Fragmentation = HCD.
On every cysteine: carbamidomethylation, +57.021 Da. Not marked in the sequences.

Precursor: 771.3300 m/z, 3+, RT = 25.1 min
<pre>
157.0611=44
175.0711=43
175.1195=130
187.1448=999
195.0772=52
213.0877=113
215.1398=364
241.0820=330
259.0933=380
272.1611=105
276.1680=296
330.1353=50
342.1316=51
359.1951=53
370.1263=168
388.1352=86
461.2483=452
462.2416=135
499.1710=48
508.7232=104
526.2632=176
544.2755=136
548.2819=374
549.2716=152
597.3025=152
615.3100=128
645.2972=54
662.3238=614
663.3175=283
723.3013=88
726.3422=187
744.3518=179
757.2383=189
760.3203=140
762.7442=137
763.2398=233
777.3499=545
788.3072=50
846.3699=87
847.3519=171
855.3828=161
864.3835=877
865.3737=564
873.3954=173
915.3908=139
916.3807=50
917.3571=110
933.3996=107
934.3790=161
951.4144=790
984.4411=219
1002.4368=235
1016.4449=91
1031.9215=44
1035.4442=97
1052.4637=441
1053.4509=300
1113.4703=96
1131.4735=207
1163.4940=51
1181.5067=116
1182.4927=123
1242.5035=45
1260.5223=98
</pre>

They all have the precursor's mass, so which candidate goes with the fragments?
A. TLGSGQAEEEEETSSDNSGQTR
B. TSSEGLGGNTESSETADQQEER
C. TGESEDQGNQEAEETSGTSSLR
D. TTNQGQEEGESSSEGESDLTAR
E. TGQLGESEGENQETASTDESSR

TLGSGQAEEEEETSSDNSGQTR, candidate A.

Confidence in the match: 90%
Fragment matches:
mz,ion
157.0611,int(SS-H2O)
175.0711,int(SS)
175.1195,y1
187.1448,a2
215.1398,b2
241.0820,int(EE-H2O)
259.0933,int(EE)
272.1611,b3
276.1680,y2
359.1951,b4
370.1263,int(EEE-H2O)
388.1352,int(EEE)
461.2483,y4
526.2632,b6-H2O
544.2755,b6
548.2819,y5
597.3025,b7-H2O
615.3100,b7
645.2972,y6-NH3
662.3238,y6
726.3422,b8-H2O
744.3518,b8
760.3203,y7-NH3
777.3499,y7
846.3699,y8-H2O
847.3519,y8-NH3
855.3828,b9-H2O
864.3835,y8
873.3954,b9
933.3996,y9-H2O
934.3790,y9-NH3
951.4144,y9
1002.4368,b10
1035.4442,y10-NH3
1052.4637,y10
1113.4703,b11-H2O
1131.4735,b11
1163.4940,y11-H2O
1181.5067,y11
1242.5035,b12-H2O
1260.5223,b12